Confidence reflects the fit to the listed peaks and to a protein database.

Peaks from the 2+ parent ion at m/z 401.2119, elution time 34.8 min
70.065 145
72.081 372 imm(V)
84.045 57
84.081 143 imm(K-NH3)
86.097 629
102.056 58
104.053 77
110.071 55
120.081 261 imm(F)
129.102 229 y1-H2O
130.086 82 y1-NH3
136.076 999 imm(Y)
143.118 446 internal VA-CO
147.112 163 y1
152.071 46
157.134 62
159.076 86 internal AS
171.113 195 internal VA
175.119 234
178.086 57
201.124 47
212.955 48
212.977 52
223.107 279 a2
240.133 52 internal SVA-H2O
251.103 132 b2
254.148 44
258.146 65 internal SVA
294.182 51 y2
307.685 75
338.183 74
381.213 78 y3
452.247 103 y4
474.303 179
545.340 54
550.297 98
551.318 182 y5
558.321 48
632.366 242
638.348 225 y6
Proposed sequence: YSVASFK
Reliability: confident
Modified residues: none; Intensity explained: 63%; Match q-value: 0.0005; Taxon: Bos taurus; Measured neutral mass: 800.409 Da; Order taken from the database: none

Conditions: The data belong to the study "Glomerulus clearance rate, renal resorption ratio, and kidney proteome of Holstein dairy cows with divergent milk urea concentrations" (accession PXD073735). The sample derives from Bos taurus. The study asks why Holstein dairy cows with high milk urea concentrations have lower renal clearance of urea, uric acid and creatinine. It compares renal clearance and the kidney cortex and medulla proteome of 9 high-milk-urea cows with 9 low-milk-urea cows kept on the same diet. Sample conditions: strain: German Holstein; material: kidney cortex and medulla; medium: total mixed ration, 15% crude protein. Protease for the digest: trypsin. Instrument: Q Exactive HF.